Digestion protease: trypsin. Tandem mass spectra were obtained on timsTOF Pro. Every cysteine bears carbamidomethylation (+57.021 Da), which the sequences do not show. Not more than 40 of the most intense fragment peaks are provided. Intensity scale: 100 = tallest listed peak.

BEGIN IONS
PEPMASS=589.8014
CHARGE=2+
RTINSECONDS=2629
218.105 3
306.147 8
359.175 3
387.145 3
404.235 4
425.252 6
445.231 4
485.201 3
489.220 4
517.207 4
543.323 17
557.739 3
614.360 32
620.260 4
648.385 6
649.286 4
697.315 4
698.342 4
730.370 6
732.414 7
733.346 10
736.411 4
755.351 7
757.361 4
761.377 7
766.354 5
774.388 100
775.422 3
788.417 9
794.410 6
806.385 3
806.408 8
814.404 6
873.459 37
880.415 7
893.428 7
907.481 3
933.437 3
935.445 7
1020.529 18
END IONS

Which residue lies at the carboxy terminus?
Leucine or isoleucine, i.e. L/I.

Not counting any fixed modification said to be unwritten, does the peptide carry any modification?
None.

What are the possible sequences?
1. SAFVCATRPGL (prob. 0.99)

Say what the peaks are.
y5 543.323, y6 614.360, y7 774.388, y8 873.459, y9 1020.529, b3 306.147, b8 893.428, y4-17 425.252, y7-17 757.361, internal-CATR 489.220

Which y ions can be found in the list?
y5, y6, y7, y8 and y9.

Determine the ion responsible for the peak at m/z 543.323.
Peak m/z 543.323 -> y5: the last 5 residues (TRPGL), charge 1+.

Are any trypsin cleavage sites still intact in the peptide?
Zero.

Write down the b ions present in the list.
b3 and b8.